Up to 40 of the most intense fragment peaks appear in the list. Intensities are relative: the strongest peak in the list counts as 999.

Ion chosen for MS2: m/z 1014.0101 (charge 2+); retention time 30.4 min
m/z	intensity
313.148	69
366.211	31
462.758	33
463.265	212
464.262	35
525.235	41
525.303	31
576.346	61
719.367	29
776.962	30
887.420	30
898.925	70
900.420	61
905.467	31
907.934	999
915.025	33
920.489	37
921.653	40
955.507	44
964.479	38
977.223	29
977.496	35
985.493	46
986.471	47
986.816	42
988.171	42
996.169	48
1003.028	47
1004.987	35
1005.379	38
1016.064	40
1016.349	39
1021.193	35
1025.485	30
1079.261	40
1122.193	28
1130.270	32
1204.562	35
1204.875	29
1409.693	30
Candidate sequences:
- VIPNTPDPASDTQDLPPLH [90%]
Elemental formula: C89H139N23O31 | Theoretical neutral mass: 2026.0007 Da | Mass error: +2.4 ppm | Backbone bonds with an ion: 8 of 18 | From protein: Lon protease homolog 2, peroxisomal (Lonp2, Q9DBN5) | Protein positions: 59-77 | Protein's organism: Mus musculus | Observed mass: 2026.006 Da
Marked peaks: y3 366.211, y4 463.265, y5 576.346, y8 920.489, y17^2 907.934, y18^2 964.479, b5 525.303, b9 905.467, y17-H2O^2 898.925, b7-H2O 719.367, precursor-H2O^2 1004.987, internal-PNT 313.148

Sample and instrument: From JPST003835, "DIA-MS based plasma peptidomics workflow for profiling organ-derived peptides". This sample is of Mus musculus origin. Conditions of this sample: material: kidney; extract: endogenous peptide extract. No enzymatic digestion preceded the measurement of these peptides. Instrument used: timsTOF HT.